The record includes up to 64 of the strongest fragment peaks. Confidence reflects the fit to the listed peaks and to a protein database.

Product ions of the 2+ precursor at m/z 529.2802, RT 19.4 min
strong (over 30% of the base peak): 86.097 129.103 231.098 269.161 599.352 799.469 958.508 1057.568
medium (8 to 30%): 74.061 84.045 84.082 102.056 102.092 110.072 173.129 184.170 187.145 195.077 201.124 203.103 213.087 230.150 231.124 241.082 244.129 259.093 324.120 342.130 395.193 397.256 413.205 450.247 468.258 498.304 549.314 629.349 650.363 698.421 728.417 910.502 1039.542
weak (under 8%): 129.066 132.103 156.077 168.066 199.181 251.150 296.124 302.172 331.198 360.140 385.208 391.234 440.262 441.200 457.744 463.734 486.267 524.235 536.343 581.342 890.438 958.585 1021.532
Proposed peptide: EETVTTKHI
Probability: 0.99
Also possible: none
Molecular formula: C45H76N12O17
Calculated mass: 1056.5451 Da
Bond coverage: 7 of 8
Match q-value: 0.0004
Residues whose order the peaks leave open: none
What each peak is: 132.103 (y_1), 269.161 (y_2), 397.256 (y_3), 498.304 (y_4), 599.352 (y_5), 698.421 (y_6), 799.469 (y_7), 259.093 (b_2), 360.140 (b_3), 463.734 (b_8²⁺), 251.150 (y_2-H2O), 581.342 (y_5-H2O), 391.234 (y_7-H2O²⁺), 910.502 (y_8-H2O), 241.082 (b_2-H2O), 342.130 (b_3-H2O), 441.200 (b_4-H2O), 102.056 (a_1), 231.098 (a_2), 173.129 (int(TV-CO)), 201.124 (int(TV)), 203.103 (int(TT)), 230.150 (int(TK)), 302.172 (int(TVT)), 331.198 (int(TTK)), 468.258 (int(TTKH)), 74.061 (imm. T), 84.045 (imm. E-H2O), 84.082 (imm. K-NH3), 86.097 (imm. L/I), 110.072 (imm. H)

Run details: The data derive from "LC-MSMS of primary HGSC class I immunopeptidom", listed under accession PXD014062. Sample organism: Homo sapiens. Sample details: material: ovarian tumor tissue; clinical group: high-grade serous ovarian carcinoma; extract: MHC class I immunoprecipitated peptides (W6/32). There was no protease digestion in this experiment. Instrument | Q Exactive HF.